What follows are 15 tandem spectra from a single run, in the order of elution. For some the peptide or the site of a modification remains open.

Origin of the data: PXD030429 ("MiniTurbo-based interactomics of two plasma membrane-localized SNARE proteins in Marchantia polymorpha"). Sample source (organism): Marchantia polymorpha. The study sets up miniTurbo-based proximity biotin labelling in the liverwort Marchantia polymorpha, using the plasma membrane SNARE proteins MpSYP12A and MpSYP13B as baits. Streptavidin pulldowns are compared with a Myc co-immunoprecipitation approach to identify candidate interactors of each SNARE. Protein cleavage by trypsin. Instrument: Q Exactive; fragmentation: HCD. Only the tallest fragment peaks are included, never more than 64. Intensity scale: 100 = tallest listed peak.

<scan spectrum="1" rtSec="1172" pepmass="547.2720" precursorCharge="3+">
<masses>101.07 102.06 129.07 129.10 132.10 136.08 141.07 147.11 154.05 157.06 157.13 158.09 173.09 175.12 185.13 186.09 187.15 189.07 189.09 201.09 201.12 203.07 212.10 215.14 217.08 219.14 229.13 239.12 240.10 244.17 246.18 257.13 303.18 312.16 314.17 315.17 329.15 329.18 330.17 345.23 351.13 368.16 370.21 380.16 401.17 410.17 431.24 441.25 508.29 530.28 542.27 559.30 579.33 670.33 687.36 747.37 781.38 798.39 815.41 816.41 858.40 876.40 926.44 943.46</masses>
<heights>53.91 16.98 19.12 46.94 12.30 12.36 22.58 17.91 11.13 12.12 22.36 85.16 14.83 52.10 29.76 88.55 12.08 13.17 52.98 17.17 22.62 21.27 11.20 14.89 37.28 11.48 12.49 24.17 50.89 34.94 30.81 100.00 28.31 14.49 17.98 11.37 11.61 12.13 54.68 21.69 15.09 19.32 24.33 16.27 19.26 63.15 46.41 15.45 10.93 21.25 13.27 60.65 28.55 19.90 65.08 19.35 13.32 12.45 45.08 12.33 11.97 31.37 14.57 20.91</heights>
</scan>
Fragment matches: -
Top hit: unidentified
Observed mass: 1638.794 Da

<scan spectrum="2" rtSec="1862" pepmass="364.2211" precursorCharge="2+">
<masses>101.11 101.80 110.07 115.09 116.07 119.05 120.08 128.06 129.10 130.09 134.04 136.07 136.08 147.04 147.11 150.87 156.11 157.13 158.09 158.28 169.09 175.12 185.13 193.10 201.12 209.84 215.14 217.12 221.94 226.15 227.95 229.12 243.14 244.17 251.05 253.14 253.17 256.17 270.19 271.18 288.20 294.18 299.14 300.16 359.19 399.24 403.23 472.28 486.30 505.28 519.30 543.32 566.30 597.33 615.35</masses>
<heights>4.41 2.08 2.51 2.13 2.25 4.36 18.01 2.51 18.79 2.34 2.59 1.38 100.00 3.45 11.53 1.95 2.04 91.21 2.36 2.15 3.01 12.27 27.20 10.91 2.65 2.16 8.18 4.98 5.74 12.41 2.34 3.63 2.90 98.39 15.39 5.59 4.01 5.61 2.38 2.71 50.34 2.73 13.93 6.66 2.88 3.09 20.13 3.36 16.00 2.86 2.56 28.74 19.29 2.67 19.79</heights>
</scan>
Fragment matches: 101.11 = imm. K; 129.10 = y1-18; 130.09 = y1-17; 147.11 = y1; 157.13 = a2; 185.13 = b2; 226.15 = y2-18; 244.17 = y2; 256.17 = b3; 300.16 = int(ALD); 359.19 = y3; 472.28 = y4; 543.32 = y5
Top hit: AIALDPK (75%); another sequence or form (25%)
Observed mass: 726.428 Da

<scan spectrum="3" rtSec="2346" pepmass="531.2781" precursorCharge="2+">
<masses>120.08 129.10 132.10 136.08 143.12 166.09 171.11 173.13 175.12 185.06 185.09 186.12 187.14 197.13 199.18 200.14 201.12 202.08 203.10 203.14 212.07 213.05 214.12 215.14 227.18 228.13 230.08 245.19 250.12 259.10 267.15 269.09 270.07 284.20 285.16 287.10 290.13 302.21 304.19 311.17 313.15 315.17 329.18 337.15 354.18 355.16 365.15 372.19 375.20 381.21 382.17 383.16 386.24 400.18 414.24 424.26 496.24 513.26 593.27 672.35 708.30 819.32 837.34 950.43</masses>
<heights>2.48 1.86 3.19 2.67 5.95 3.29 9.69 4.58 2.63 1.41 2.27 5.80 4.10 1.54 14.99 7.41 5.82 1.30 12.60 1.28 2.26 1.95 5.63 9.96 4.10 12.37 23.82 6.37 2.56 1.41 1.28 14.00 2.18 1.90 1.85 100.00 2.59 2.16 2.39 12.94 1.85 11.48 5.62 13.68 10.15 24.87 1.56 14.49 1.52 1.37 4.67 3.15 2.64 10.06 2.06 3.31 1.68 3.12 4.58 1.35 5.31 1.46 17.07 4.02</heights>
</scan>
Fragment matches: -
Top hit: no peptide assigned
Observed mass: 1060.542 Da
Seems to contain ions of: LLEDSMAER, charge 2, m/z 532.26; its peaks: 175.12 = y1; 227.18 = b2; 375.20 = y3; 593.27 = y5; 708.30 = y6; 837.34 = y7; 950.43 = y8

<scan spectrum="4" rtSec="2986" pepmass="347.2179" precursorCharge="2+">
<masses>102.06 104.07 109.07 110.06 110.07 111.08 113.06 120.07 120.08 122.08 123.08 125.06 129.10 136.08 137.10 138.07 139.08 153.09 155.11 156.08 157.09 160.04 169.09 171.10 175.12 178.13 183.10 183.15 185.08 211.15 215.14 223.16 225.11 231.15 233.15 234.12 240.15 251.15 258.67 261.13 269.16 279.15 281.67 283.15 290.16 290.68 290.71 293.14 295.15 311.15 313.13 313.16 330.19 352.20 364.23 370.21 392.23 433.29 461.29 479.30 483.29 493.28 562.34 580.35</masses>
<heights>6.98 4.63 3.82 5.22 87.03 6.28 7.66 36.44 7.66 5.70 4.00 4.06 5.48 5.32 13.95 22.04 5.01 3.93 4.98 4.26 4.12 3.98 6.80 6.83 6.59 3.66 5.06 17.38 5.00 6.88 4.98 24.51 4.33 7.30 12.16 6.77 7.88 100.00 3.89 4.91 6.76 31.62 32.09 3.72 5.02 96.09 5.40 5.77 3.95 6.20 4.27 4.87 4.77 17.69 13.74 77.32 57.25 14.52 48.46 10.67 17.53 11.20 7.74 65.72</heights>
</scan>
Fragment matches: -
Top hit: no reliable match
Observed mass: 692.421 Da

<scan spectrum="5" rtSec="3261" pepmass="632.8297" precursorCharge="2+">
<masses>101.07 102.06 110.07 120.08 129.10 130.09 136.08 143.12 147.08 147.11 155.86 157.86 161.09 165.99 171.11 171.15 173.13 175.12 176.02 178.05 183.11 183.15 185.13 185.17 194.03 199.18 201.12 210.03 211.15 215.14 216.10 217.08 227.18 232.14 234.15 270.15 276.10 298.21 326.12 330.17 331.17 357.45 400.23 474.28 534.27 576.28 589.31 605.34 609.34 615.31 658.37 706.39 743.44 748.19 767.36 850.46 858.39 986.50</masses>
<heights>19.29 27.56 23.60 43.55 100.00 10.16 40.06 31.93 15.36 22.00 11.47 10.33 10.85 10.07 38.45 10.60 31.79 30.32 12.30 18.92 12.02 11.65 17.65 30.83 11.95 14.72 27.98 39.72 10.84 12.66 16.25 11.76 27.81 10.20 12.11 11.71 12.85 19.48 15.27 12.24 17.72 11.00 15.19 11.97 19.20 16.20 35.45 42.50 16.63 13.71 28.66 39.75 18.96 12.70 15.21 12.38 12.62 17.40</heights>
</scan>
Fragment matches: -
Top hit: no confident match
Observed mass: 1263.645 Da

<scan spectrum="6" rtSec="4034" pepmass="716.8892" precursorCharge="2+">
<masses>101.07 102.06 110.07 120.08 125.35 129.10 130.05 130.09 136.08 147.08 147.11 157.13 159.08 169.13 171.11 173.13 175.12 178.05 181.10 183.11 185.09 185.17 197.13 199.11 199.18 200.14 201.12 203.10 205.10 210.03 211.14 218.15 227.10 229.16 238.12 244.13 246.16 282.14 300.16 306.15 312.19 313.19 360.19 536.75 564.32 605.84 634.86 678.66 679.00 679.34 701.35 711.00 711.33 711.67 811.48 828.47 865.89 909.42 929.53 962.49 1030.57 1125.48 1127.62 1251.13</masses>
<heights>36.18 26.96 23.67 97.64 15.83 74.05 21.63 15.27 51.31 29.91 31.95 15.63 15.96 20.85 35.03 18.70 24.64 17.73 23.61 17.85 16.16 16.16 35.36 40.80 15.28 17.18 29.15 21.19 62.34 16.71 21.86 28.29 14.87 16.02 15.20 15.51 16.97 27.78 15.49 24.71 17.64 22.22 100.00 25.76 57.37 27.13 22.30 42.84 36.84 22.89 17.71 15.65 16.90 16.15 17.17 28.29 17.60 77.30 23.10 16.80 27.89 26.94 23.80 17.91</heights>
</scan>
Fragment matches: 102.06 = imm. E; 120.08 = imm. F; 129.10 = y1-18; 130.09 = y1-17; 147.11 = y1; 200.14 = y2-18; 201.12 = y2-17; 205.10 = b2; 218.15 = y2; 282.14 = int(TPT-18); 300.16 = int(TPT); 306.15 = b3; 312.19 = int(TLP); 564.32 = y11(2+); 605.84 = y12-18(2+); 828.47 = y8; 929.53 = y9; 1030.57 = y10; 1127.62 = y11
Top hit: FGTPTTLPETGLAK (95%)
Calculated monoisotopic mass: 1431.7609 Da | Precursor error: +2.0 ppm | Source protein: Uncharacterized protein (AXG93_3911s1310, A0A176W337) | Protein's organism: Marchantia polymorpha | Observed mass: 1431.764 Da

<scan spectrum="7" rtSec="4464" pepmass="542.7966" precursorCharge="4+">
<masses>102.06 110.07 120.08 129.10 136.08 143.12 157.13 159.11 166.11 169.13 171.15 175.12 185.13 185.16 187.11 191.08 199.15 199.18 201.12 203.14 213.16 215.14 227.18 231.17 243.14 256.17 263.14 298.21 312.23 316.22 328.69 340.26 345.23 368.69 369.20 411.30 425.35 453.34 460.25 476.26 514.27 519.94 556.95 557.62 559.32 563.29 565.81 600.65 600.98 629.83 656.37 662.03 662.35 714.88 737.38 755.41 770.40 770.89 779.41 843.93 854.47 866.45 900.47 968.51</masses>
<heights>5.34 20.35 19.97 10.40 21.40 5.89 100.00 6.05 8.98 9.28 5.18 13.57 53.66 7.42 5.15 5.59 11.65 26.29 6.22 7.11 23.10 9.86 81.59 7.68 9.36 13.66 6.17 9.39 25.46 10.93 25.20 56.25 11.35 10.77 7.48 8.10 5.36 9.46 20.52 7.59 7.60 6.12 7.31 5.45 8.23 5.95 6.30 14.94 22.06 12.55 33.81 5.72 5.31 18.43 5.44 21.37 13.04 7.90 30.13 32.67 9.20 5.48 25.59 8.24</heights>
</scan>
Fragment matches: 102.06 = imm. E; 157.13 = a2; 166.11 = y2(2+); 175.12 = y1; 185.13 = b2; 256.17 = b3; 298.21 = int(IAI); 411.30 = int(IAIL); 519.94 = y14(3+); 600.65 = y16(3+); 600.98 = y16(3+) M+1; 629.83 = y11(2+); 662.03 = y18(3+); 714.88 = y13(2+); 770.40 = y7-18; 770.89 = y14-17(2+); 779.41 = y14(2+); 843.93 = y15(2+); 900.47 = y16(2+)
Top hit: AIAILEEGIEKNVAAEGERR (90%)
Calculated monoisotopic mass: 2167.1597 Da | Precursor error: -1.1 ppm | Observed mass: 2167.157 Da

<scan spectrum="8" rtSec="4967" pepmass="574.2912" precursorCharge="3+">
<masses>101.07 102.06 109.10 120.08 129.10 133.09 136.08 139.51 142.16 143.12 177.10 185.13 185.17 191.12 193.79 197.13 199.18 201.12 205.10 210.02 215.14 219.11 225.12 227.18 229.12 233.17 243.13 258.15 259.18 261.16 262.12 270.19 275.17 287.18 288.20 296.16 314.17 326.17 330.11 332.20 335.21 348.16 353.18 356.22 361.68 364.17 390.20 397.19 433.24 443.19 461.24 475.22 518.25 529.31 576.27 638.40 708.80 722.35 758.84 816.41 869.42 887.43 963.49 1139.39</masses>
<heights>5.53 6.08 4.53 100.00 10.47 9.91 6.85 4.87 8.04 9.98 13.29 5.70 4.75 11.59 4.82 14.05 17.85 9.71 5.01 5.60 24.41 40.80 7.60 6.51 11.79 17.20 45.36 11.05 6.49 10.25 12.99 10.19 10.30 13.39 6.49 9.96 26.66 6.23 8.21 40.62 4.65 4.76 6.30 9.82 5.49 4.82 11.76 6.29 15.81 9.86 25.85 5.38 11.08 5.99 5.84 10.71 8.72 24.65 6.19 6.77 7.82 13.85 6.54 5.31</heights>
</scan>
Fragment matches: -
Top hit: no peptide assigned
Observed mass: 1719.852 Da

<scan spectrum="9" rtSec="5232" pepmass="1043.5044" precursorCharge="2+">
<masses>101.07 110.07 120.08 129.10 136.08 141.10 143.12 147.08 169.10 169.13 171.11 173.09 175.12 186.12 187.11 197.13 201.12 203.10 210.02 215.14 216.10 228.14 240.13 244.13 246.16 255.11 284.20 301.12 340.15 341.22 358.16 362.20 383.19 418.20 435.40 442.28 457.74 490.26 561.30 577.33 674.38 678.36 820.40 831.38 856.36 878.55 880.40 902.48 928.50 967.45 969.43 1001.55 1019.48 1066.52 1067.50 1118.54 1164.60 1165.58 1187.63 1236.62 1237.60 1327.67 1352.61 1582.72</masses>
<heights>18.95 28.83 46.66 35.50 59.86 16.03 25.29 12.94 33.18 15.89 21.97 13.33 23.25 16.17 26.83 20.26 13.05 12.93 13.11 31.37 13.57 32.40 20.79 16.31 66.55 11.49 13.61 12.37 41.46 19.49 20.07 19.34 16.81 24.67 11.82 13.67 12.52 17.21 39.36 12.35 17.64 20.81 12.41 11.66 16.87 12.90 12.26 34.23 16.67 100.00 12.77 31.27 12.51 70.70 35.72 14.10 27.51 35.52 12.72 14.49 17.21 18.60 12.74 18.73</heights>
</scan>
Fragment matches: 101.07 = imm. Q; 129.10 = y1-18; 136.08 = imm. Y; 186.12 = y2-18; 187.11 = y2-17; 215.14 = a2; 340.15 = b3-18; 358.16 = b3; 362.20 = y4; 490.26 = y5; 561.30 = y6; 674.38 = y7; 820.40 = y15-18(2+); 902.48 = y9; 1001.55 = y10; 1327.67 = y12
Top hit: ELDANTDYYVDLLAQGTGK (90%)
Calculated monoisotopic mass: 2084.9902 Da | Precursor error: +1.9 ppm | Source protein: ATP-dependent Clp protease proteolytic subunit (AXG93_4735s1030, A0A176WNJ4) | Protein's organism: Marchantia polymorpha | Observed mass: 2084.994 Da
Another precursor seems to contribute: GILGYTEDAVVSSDFIGDAR, charge 2, m/z 1043.01; its peaks: 171.11 = b2; 175.12 = y1; 246.16 = y2; 284.20 = b3; 341.22 = b4; 418.20 = y4; 678.36 = y6; 967.45 = y9; 1066.52 = y10; 1165.58 = y11; 1236.62 = y12

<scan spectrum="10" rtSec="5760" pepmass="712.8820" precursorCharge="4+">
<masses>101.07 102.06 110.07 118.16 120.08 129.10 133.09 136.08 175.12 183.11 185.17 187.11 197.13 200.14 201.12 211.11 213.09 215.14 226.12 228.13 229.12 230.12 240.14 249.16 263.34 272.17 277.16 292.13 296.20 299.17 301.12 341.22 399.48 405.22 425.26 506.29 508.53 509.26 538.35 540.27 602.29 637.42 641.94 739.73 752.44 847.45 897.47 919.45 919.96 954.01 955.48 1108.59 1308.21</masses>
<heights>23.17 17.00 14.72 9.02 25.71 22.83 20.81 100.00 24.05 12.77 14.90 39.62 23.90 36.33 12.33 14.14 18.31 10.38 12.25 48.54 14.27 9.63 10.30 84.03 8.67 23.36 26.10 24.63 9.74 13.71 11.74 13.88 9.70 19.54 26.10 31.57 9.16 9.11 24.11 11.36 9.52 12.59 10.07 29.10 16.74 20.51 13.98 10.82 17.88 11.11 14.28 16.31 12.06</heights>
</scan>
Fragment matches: 101.07 = imm. Q; 110.07 = imm. H; 120.08 = imm. F; 136.08 = imm. Y; 175.12 = y1; 249.16 = a2; 277.16 = b2; 292.13 = int(SGF); 405.22 = b3; 425.26 = y3; 538.35 = y4; 637.42 = y5; 752.44 = y6; 1108.59 = y20(2+)
Top hit: LYQLDPDVLVGHNISGFDLDVLLHR (90%)
Calculated monoisotopic mass: 2847.4919 Da | Precursor error: +2.4 ppm | Observed mass: 2847.499 Da

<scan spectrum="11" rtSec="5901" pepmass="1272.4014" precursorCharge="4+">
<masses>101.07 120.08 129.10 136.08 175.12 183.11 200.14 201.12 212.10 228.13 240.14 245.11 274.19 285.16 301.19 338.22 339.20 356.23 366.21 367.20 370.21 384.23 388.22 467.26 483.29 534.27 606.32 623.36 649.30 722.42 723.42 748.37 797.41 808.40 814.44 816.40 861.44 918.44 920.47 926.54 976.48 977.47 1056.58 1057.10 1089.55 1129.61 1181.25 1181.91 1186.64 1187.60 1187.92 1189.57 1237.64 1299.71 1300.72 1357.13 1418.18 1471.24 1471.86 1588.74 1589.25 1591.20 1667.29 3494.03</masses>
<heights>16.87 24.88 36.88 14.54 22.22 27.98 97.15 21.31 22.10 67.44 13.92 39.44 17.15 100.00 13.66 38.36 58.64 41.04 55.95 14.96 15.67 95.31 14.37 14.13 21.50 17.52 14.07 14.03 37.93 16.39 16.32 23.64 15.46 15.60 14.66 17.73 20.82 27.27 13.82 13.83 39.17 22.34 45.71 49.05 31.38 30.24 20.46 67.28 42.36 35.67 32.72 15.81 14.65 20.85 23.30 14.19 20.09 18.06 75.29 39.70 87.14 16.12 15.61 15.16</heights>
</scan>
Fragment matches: -
Top hit: not identified
Observed mass: 5085.576 Da

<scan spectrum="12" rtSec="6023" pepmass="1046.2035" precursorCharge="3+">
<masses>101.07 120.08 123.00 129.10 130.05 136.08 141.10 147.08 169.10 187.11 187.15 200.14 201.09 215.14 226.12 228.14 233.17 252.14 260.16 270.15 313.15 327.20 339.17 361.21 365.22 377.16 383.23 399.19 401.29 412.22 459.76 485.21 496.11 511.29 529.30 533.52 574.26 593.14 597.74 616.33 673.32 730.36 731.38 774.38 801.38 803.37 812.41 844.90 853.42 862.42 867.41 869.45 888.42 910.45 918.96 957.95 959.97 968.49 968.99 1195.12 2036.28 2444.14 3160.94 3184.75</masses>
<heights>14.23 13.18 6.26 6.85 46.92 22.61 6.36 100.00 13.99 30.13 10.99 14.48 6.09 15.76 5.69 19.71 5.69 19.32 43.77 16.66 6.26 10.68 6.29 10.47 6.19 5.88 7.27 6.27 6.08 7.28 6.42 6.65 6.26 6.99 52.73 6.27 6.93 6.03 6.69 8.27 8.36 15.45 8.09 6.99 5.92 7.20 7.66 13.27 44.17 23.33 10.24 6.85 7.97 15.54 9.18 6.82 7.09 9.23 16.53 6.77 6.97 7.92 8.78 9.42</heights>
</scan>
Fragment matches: -
Top hit: unidentified
Observed mass: 3135.589 Da

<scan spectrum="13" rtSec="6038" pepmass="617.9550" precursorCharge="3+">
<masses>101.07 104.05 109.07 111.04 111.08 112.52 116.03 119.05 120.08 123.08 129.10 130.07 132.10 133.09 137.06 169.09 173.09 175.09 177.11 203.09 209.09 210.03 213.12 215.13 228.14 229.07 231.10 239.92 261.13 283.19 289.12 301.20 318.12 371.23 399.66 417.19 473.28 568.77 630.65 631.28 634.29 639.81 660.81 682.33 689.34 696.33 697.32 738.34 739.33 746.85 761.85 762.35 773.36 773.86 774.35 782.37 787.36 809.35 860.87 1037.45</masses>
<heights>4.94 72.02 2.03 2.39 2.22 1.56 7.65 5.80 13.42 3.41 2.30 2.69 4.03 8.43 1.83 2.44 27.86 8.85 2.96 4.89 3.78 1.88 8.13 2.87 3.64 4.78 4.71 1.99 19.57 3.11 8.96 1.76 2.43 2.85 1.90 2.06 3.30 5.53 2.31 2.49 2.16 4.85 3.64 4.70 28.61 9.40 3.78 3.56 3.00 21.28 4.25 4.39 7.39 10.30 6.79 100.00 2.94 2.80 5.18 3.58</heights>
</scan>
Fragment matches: -
Top hit: unidentified
Observed mass: 1850.843 Da

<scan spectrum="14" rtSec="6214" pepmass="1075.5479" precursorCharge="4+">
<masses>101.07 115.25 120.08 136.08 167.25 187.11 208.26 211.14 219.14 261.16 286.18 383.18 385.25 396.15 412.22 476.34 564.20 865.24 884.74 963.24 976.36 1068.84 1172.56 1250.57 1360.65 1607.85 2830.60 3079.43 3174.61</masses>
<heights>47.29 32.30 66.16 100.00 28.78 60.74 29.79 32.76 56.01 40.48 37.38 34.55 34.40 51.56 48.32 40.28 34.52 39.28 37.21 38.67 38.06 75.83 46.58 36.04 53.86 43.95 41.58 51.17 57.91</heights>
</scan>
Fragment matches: -
Top hit: unidentified
Observed mass: 4298.162 Da

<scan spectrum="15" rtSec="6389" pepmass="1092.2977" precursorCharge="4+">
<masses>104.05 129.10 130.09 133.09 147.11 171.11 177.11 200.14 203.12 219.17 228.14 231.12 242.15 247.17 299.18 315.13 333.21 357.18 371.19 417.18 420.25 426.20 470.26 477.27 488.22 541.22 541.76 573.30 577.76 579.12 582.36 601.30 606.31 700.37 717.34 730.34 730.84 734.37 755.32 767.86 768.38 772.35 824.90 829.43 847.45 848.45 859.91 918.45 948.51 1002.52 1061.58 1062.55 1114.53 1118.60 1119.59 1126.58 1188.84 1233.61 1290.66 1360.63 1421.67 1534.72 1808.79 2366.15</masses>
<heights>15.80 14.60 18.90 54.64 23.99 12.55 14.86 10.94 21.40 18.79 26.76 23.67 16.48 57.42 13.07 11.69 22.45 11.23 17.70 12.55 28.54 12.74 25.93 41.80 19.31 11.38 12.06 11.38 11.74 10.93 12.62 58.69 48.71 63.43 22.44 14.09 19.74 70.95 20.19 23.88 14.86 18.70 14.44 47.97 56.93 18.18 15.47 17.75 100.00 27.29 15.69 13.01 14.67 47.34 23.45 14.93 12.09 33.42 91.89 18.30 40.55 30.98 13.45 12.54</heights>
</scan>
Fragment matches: -
Top hit: none found
Observed mass: 4365.162 Da